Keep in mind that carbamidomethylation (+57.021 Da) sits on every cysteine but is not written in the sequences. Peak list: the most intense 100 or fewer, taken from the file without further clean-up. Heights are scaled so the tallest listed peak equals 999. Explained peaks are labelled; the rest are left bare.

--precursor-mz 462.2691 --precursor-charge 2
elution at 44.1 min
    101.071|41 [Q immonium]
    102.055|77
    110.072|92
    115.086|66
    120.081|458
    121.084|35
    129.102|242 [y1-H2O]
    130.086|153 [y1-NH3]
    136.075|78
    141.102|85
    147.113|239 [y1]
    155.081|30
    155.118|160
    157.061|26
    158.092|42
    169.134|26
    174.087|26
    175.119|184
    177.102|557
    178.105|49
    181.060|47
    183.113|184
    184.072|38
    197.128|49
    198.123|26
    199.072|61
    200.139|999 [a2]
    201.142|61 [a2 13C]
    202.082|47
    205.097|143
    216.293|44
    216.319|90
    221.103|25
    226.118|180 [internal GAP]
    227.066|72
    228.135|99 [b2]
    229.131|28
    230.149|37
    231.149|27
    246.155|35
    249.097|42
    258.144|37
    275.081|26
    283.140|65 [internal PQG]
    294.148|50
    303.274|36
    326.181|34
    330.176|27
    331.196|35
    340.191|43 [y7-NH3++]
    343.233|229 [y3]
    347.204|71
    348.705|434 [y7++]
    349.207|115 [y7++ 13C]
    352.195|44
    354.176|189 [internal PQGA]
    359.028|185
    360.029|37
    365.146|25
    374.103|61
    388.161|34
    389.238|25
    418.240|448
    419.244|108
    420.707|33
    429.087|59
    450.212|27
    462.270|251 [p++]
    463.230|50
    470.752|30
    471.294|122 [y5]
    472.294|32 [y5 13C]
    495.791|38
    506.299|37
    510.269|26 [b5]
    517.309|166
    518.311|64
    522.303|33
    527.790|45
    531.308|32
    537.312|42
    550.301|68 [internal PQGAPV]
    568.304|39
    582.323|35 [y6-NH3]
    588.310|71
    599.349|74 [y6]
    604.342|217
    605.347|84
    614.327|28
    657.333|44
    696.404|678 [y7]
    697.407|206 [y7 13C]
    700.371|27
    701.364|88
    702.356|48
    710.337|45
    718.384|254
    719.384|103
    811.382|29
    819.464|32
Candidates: {"NIPQGAPVK": "99%"}
Modified residues: none
Theoretical neutral mass: 922.5236 Da
Intensity explained: 43%
Cleavages seen: 6 of 8
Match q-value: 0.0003
From protein: NAD(P) transhydrogenase, mitochondrial (NNT, Q13423)
Location: 443-451
Protein's organism: Homo sapiens
Order taken from the database: N1-I2, P7-V8

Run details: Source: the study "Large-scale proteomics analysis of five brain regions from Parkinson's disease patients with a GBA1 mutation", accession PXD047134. Biological source: Homo sapiens. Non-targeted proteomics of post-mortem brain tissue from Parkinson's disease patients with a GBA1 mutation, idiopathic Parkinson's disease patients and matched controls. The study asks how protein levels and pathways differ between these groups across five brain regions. Conditions of this sample: material: brain tissue; clinical group: idiopathic Parkinson's disease. Proteins were proteolysed with trypsin. Fragmentation by HCD; spectra measured on Q Exactive HF.